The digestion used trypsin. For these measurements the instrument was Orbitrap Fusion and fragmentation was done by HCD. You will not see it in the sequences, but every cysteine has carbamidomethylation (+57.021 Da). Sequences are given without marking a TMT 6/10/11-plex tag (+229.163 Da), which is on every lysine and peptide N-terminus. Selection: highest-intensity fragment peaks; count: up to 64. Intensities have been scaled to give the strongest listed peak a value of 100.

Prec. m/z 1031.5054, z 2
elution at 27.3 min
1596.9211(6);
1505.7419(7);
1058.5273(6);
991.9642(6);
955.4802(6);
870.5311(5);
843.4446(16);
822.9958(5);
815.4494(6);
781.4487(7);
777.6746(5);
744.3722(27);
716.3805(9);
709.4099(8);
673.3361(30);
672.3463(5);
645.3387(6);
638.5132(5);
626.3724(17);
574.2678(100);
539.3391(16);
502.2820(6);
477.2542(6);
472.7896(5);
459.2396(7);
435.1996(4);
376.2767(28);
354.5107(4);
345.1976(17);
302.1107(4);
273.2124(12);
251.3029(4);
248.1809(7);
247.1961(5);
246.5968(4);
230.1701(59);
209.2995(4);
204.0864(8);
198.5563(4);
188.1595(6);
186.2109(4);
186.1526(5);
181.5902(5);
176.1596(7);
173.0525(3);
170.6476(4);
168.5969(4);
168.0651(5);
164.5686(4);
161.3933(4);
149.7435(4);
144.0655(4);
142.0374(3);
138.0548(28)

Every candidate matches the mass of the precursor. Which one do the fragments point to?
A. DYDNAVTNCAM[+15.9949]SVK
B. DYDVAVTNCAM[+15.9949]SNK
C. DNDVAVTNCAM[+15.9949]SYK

Choice C, DNDVAVTNCAM[+15.9949]SYK.

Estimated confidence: 99%
Fragment annotation: [(376.2767, "y1"), (539.3391, "y2"), (626.3724, "y3"), (345.1976, "b1"), (459.2396, "b2"), (574.2678, "b3"), (673.3361, "b4"), (744.3722, "b5"), (843.4446, "b6"), (1058.5273, "b8"), (709.4099, "y4-CH4SO"), (645.3387, "a4"), (716.3805, "a5"), (815.4494, "a6"), (230.1701, "whole tag")]